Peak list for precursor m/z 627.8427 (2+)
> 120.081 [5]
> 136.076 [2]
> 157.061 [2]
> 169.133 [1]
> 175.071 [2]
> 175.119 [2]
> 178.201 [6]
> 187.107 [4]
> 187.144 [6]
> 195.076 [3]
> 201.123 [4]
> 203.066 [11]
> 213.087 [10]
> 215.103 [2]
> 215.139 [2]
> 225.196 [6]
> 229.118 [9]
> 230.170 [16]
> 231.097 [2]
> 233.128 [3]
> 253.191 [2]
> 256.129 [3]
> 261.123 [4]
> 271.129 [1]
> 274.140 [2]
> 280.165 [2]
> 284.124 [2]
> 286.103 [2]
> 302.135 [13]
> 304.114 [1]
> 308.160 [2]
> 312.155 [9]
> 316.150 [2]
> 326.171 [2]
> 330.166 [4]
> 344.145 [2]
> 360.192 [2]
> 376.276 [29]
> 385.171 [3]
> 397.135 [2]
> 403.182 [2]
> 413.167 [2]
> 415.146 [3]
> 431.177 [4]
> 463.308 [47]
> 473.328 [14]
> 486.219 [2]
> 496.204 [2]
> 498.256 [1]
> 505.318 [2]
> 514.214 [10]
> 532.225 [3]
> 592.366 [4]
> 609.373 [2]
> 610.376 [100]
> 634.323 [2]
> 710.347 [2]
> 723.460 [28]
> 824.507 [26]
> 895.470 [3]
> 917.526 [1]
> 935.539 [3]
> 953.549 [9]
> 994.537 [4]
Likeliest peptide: SDVETIFSK[TMT6plex]
Reliability: 0.99
PTMs: a TMT 6/10/11-plex tag on K9
Elemental formula: C53[13C]4H92N11[15N]O19
Calculated mass: 1253.6706 Da
Intensity explained: 80%
Backbone bonds with an ion: 7 of 8
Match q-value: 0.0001
Species: Mus musculus
Precursor neutral mass: 1253.671 Da
Fragment matches: 120.081 -> imm(F), 175.071 -> a2, 187.107 -> int DV-28, 187.144 -> int TI-28, 201.123 -> int VE-28, 203.066 -> b2, 213.087 -> int ET-18, 215.103 -> int DV, 215.139 -> int TI, 229.118 -> int VE, 230.170 -> intact tag, 231.097 -> int ET, 274.140 -> a3, 284.124 -> b3-18, 302.135 -> b3, 312.155 -> int VET-18, 330.166 -> int VET, 344.145 -> int DVE, 376.276 -> y1, 403.182 -> a4, 413.167 -> b4-18, 431.177 -> b4, 463.308 -> y2, 514.214 -> b5-18, 532.225 -> b5, 592.366 -> y3-18, 610.376 -> y3, 723.460 -> y4, 824.507 -> y5, 935.539 -> y6-18, 953.549 -> y6

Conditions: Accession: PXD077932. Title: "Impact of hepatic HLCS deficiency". Sample organism: Mus musculus. Recorded for this sample: run type: fraction series; material: liver; genotype: Hlcs floxed; time: 24 h fasted; tmt mix: eGFP-injected control and iCre-injected Hlcs liver knockout; fraction: 17. The peptides come from proteins digested with trypsin. Recorded with HCD fragmentation (instrument: Orbitrap Fusion Lumos).